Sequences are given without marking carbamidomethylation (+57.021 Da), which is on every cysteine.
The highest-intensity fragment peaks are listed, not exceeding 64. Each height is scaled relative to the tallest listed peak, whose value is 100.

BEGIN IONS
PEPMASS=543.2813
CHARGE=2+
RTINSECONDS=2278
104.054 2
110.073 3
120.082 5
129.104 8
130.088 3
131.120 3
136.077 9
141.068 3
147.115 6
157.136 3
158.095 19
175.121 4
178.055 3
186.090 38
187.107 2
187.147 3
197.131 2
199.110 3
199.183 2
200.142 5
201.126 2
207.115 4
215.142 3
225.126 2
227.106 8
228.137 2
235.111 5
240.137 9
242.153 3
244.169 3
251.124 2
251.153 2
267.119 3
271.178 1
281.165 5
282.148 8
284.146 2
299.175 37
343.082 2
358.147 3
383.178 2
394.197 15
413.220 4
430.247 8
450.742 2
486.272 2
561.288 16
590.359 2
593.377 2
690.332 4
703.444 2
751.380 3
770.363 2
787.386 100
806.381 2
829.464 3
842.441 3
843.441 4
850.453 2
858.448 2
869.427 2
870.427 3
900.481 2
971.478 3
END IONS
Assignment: NAIPEMPASR
Certainty: almost certain, 99%
Formula: C45H76N14O15S | Precursor mass error: +13.4 ppm | Cleavages seen: 6 of 9 | Protein: Aspartyl/glutamyl-tRNA(Asn/Gln) amidotransferase subunit B (gatB, A0A2R7ZYQ8) | Position in protein: 291-300 | Organism: Carnobacterium divergens | Precursor neutral mass: 1084.548 Da | Residues whose order the peaks leave open: N1-A2, P7-S9
Explained peaks: 175.121: y1, 430.247: y4, 561.288: y5, 690.332: y6, 787.386: y7, 394.197: y7++, 900.481: y8, 450.742: y8++, 186.090: b2, 299.175: b3, 413.220: y4-NH3, 770.363: y7-NH3, 281.165: b3-H2O, 282.148: b3-NH3, 158.095: a2, 271.178: a3, 199.110: int(PE-CO), 227.106: int(PE), 358.147: int(PEM), 104.054: M immonium

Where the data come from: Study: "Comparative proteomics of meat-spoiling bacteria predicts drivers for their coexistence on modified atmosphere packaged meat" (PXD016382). Sample conditions: material: bacterial cells; medium: meat simulation medium; time: exponential growth phase. Proteolysis: trypsin. Which instrument and fragmentation? Q Exactive HF-X and HCD.